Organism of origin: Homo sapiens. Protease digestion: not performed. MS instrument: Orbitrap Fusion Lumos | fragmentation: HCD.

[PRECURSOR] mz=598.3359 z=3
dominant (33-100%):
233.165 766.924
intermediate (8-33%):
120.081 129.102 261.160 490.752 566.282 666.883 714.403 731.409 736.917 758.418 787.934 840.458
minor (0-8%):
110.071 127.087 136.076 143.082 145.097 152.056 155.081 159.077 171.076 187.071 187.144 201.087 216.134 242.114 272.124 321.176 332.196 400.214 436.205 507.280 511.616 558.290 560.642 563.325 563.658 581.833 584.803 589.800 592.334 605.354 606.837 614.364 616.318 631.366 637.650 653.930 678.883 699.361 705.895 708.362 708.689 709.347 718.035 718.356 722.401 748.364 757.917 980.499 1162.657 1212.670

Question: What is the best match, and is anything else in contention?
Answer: LFAEAVQKSRKVDSKS (very strong)

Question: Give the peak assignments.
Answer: 120.081 = immonium F, 201.087 = int AE, 216.134 = y2-H2O, 233.165 = a2, 261.160 = b2, 272.124 = int AEA, 321.176 = y3, 332.196 = b3, 436.205 = y4, 511.616 = y14+++, 560.642 = y15+++, 581.833 = y10++, 592.334 = prec-H2O+++, 631.366 = y11++, 666.883 = y12++, 722.401 = y13-H2O++, 731.409 = y13++, 736.917 = b13++, 757.917 = y14-H2O++, 758.418 = y14-NH3++, 766.924 = y14++, 840.458 = y15++, 1162.657 = y10